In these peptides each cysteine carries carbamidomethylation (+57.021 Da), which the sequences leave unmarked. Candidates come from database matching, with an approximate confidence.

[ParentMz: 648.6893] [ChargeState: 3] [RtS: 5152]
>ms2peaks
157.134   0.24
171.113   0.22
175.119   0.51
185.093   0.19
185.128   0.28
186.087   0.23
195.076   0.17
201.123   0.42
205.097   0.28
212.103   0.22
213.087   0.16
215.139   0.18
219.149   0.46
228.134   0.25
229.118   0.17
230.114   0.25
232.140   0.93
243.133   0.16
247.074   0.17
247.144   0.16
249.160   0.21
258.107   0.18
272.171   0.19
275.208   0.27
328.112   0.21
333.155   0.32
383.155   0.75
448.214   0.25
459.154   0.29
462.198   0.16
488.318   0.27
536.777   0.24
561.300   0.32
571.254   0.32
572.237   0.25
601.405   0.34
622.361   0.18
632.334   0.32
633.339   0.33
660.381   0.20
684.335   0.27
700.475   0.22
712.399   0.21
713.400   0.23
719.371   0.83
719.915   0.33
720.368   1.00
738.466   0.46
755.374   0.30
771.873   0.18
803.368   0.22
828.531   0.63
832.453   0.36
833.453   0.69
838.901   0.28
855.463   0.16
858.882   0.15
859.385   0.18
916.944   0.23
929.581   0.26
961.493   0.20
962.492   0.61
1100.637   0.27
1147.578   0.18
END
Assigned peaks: 275.208 -> y_2, 488.318 -> y_4, 601.405 -> y_5, 700.475 -> y_6, 828.531 -> y_8, 929.581 -> y_9, 1100.637 -> y_11, 230.114 -> b_2, 212.103 -> b_2-H2O, 213.087 -> b_2-NH3, 328.112 -> b_3-NH3, 459.154 -> b_4-NH3, 571.254 -> b_5-H2O, 572.237 -> b_5-NH3, 684.335 -> b_6-H2O, 755.374 -> b_7-H2O, 228.134 -> internal GAV
ID: QTDMLLAAGNTGAVINVKK
Reliability: 90%
Other contenders: none in contention
Calculated monoisotopic mass: 1943.0510 Da | Mass error: -2.5 ppm | Explained intensity: 24% | Bond coverage: 8 of 18 | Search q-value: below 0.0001 | Precursor neutral mass: 1943.046 Da | Order not fixed by the main ion series: Q1-T2, D3-A8, G9-N10, G12-A13, N16-V17
Probable second peptide in the scan: FGQELSALTDGR, 2+, precursor 647.32. Ions: 175.119 -> y_1, 205.097 -> b_2, 232.140 -> y_2, 333.155 -> b_3, 448.214 -> y_4, 462.198 -> b_4, 561.300 -> y_5, 632.334 -> y_6, 719.371 -> y_7, 832.453 -> y_8, 961.493 -> y_9

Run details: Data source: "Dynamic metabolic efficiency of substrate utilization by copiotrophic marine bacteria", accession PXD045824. Species in the dataset: Alteromonas macleodii and Ruegeria pomeroyi DSS-3. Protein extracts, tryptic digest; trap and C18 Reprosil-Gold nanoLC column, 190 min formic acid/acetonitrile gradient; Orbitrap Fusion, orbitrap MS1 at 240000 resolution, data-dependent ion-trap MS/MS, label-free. Conditions of this sample: strain: DSS-3; material: cells; medium: acetate. Protease used: trypsin. MS instrument: Orbitrap Fusion.